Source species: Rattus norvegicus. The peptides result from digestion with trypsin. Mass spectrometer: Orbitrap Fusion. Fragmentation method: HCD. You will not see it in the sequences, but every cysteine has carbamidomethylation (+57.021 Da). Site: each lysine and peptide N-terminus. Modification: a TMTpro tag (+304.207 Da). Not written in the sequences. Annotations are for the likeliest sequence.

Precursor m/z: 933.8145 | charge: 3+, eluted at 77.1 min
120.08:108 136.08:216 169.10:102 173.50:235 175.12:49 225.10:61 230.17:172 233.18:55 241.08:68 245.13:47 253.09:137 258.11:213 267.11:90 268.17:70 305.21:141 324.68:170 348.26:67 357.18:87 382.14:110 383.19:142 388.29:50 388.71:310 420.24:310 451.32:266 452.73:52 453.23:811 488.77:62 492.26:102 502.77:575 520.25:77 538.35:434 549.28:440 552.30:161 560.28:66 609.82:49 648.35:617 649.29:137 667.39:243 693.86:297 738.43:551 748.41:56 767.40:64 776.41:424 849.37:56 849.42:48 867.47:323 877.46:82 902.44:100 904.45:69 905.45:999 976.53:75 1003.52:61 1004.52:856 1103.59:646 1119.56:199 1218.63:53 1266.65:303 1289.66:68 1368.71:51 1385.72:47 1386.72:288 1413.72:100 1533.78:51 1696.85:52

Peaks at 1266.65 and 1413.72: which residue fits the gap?
Observed 147.07, residue mass 147.07, matched to phenylalanine (F).

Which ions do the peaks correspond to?
| m/z | ion |
|---|---|
| 120.08 | immonium F |
| 136.08 | immonium Y |
| 169.10 | internal PA |
| 225.10 | internal DH-CO |
| 245.13 | internal FP |
| 253.09 | internal DH |
| 258.11 | internal QE |
| 267.11 | internal HE |
| 268.17 | internal PAV |
| 305.21 | cleaved tag |
| 357.18 | internal EVQ |
| 382.14 | internal DHE |
| 383.19 | internal PAVD |
| 420.24 | b(1) |
| 451.32 | y(1) |
| 502.77 | y(6)(2+) |
| 520.25 | internal PAVDH |
| 538.35 | y(2) |
| 549.28 | b(2) |
| 560.28 | y(7)(2+) |
| 609.82 | y(8)(2+) |
| 648.35 | b(3) |
| 649.29 | internal PAVDHE |
| 667.39 | y(3) |
| 693.86 | y(10)(2+) |
| 738.43 | y(4) |
| 748.41 | a(4) |
| 767.40 | y(11)(2+) |
| 776.41 | b(4) |
| 867.47 | y(5) |
| 877.46 | a(5) |
| 905.45 | b(5) |
| 976.53 | a(6) |
| 1003.52 | y(15)-H2O(2+) |
| 1004.52 | b(6) |
| 1103.59 | b(7) |
| 1119.56 | y(7) |
| 1218.63 | y(8) |
| 1266.65 | b(8) |
| 1289.66 | y(9) |
| 1368.71 | y(10)-H2O |
| 1385.72 | a(9) |
| 1386.72 | y(10) |
| 1413.72 | b(9) |
| 1533.78 | y(11) |
| 1696.85 | y(12) |

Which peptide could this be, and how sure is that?
DEVQEVVYFPAVDHEAESK [99%]

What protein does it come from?
Secernin-1 (Scrn1, Q6AY84), residues 33 to 51.

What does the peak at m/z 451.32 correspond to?
For m/z 451.32, the assignment is y(1): the last residue (K), charge 1+.

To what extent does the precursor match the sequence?
A theoretical m/z of 933.8159 puts the error at -1.5 ppm.

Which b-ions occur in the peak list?
b1, b2, b3, b4, b5, b6, b7, b8 and b9.